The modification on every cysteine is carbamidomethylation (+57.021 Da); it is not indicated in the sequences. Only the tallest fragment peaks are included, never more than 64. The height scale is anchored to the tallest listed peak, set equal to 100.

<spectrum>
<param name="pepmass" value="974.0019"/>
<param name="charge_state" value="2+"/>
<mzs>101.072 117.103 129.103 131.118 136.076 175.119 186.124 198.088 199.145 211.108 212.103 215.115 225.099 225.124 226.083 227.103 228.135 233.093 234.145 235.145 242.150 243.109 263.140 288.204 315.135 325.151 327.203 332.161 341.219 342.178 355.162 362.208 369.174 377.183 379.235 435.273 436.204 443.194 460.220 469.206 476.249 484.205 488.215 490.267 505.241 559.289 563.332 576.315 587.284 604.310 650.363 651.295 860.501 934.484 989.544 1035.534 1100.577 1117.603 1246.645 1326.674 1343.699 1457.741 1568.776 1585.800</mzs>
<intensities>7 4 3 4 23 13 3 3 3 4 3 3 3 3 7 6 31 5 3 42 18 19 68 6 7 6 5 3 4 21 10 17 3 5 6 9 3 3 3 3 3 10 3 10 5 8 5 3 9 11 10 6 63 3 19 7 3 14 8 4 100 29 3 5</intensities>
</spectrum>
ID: LQVELDS(fo)VTGLLSQSDSK [speculative, 35%]
Neutral mass: 1945.989 Da
Ion assignments:
y2: 234.15
y4: 436.20
y6: 651.30
y9: 934.48
y10: 1035.53
b2: 242.15
b3: 341.22
y1-H2O: 129.10
y11-NH3^2+: 559.29
b2-NH3: 225.12
immonium Q: 101.07

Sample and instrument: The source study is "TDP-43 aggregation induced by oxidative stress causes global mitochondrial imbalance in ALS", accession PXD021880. The sample is from Mus musculus. Cleavage enzyme: trypsin. MS/MS acquired on Q Exactive HF. Fragment m/z values are singly charged equivalents where a charge could be assigned, and as recorded otherwise.